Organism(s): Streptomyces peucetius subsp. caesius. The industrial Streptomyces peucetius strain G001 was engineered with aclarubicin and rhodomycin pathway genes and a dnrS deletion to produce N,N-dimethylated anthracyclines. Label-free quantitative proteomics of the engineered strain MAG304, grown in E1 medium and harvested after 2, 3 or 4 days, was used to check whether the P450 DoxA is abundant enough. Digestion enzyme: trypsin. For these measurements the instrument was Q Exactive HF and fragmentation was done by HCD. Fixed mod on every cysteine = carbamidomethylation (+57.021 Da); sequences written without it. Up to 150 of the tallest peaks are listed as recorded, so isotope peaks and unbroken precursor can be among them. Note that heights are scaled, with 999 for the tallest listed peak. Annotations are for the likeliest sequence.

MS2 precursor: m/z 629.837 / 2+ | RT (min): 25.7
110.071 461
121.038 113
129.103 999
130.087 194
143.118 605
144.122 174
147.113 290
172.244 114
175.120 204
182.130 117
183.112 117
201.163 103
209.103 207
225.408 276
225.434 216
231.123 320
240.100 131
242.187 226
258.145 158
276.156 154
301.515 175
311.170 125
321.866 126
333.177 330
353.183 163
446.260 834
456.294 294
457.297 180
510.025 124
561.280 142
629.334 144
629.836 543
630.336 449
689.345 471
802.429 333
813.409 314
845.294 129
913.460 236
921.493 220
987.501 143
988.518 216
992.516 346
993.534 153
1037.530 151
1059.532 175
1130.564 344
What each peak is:
147.113	y(1) +K
276.156	y(2) +E
333.177	y(3) +G
446.260	y(4) +L
561.280	y(5) +D
689.345	y(7) +GA
802.429	y(8) +L
1059.532	y(10) +EQ
1130.564	y(11) +A
813.409	b(8)
129.103	y(1)-H2O
130.087	y(1)-NH3
258.145	y(2)-H2O
913.460	y(9)-NH3
182.130	b(2)-H2O
183.112	b(2)-NH3
311.170	b(3)-H2O
629.836	p++
630.336	p++ isotope
Putative IDs:
- KAEQLGADLGEK (99%)
Monoisotopic mass: 1257.6565 Da | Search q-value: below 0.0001 | Measured neutral mass: 1257.659 Da | Order not fixed by the main ion series: E3-Q4, G6-A7